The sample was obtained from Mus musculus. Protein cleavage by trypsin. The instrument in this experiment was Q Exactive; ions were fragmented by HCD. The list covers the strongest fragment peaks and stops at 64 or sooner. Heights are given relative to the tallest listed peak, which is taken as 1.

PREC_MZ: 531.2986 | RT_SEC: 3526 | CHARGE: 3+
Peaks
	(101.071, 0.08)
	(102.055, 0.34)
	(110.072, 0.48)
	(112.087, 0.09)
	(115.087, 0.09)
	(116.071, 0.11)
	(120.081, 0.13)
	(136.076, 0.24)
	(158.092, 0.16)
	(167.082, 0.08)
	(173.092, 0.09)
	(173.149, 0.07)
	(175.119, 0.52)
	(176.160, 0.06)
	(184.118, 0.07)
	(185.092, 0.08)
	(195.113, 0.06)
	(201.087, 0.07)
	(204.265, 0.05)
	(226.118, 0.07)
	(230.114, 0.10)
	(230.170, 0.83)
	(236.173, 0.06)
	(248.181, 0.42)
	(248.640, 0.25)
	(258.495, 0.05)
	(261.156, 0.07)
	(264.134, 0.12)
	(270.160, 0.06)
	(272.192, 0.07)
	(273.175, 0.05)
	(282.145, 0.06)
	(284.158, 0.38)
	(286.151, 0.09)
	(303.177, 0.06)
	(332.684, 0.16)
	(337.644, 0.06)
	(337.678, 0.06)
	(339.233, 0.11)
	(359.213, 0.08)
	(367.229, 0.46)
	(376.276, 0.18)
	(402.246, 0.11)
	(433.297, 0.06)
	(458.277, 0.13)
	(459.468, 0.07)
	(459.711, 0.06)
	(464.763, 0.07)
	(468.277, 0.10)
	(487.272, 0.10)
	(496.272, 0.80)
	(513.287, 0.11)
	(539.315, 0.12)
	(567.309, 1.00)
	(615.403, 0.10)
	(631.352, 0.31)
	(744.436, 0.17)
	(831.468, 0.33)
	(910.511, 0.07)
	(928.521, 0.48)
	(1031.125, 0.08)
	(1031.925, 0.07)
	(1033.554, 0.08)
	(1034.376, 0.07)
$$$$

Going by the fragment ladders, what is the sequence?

For the precursor at m/z 531.2986 in charge state 3+, the neutral mass is 1590.874 Da.

Take water plus a proton (19.018) as the start and read the y series from the C-terminus:
y1 175.119: +156.101 = R
y2 303.177: +128.058 = Q
y3 402.246: +99.069 = V
y5 631.352: +229.106 = a mass that would fit Q + T
y6 744.436: +113.084 = L/I
y7 831.468: +87.032 = S
y8 928.521: +97.053 = P
Step from the last y ion to MH+: 663.36 = a gap (residues unknown)

The b ions, taken from the N-terminus, build up from a proton (1.007):
b1 367.229: +366.222 = H with the terminal +229.16
b2 496.272: +129.043 = E
b3 567.309: +71.037 = A

Given the precursor mass, the b ion at 567.309 and the y ion at 928.521 break bonds that are 97.06 apart: P

Partial sequence: [TMT6plex]-HEAPPSL{229.106}VQR. L stands for leucine or isoleucine, which have the same mass.

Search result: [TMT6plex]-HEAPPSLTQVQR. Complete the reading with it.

229.106 = TQ (calculated 229.106)
Calculated mass 1590.868 Da; observed 1590.874 Da.

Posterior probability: 99%
Peak annotations:
101.071 imm. Q
102.055 imm. E
110.072 imm. H
112.087 imm. R-NH3
158.092 y1-NH3
167.082 PS-H2O internal
173.092 EA-CO internal
175.119 y1
184.118 b1^2
185.092 PS internal
195.113 PP internal
201.087 EA internal
230.114 TQ internal
230.170 tag ion
248.640 b2^2
264.134 PPS-H2O internal
282.145 PPS internal
284.158 b3^2
286.151 y2-NH3
303.177 y2
332.684 b4^2
339.233 a1
367.229 b1
402.246 y3
464.763 y8^2
468.277 a2
496.272 b2
513.287 y9^2
539.315 a3
567.309 b3
631.352 y5
744.436 y6
831.468 y7
910.511 y8-H2O
928.521 y8